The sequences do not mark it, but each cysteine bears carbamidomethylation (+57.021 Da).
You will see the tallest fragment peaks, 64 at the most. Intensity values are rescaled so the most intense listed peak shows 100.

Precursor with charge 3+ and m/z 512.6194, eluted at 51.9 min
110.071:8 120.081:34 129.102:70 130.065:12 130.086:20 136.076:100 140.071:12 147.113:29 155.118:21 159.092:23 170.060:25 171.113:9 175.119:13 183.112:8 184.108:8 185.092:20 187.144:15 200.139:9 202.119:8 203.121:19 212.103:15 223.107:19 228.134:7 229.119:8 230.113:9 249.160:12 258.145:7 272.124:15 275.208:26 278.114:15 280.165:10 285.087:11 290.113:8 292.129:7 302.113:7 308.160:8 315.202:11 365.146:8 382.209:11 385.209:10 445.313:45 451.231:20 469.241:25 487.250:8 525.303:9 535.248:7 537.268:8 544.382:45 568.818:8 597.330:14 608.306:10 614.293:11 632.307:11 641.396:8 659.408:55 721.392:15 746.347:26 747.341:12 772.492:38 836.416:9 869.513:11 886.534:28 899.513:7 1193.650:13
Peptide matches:
1) QTLGSYNLDVGLKK (confident)
Modified residues: none; Theoretical neutral mass: 1534.8355 Da; Backbone bonds with an ion: 11 of 13; From protein: Tudor domain-containing protein 6 (TDRD6, O60522); Position in protein: 1718-1731; Taxon: Homo sapiens; Measured neutral mass: 1534.836 Da; Residues the ladder does not order: Q1-T2, G11-L12
Assignments:
129.10 → y1-H2O
130.09 → y1-NH3
136.08 → Imm-Y
147.11 → y1
171.11 → internal LG
200.14 → internal NL-CO
202.12 → a2
212.10 → b2-H2O
228.13 → internal NL
229.12 → internal LD
230.11 → b2
258.15 → internal LGS
272.12 → internal DVG
275.21 → y2
278.11 → internal YN
315.20 → a3
365.15 → internal SYN
382.21 → b4-H2O
385.21 → internal LDVG
445.31 → y4
469.24 → b5-H2O
487.25 → b5
525.30 → y9^2+
544.38 → y5
568.82 → y10^2+
597.33 → y11^2+
632.31 → b6-H2O
641.40 → y6-H2O
659.41 → y6
746.35 → b7-H2O
772.49 → y7
869.51 → y8-NH3
886.53 → y8
1193.65 → y11

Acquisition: The material is from Homo sapiens. Sample details: clinical group: histologically normal; time: adult; material: testis; extract: basic reversed-phase peptide fractionation; method: basic reversed-phase fractionation, LTQ Orbitrap Elite; fraction: 14. Protein cleavage by trypsin. Fragmented using HCD.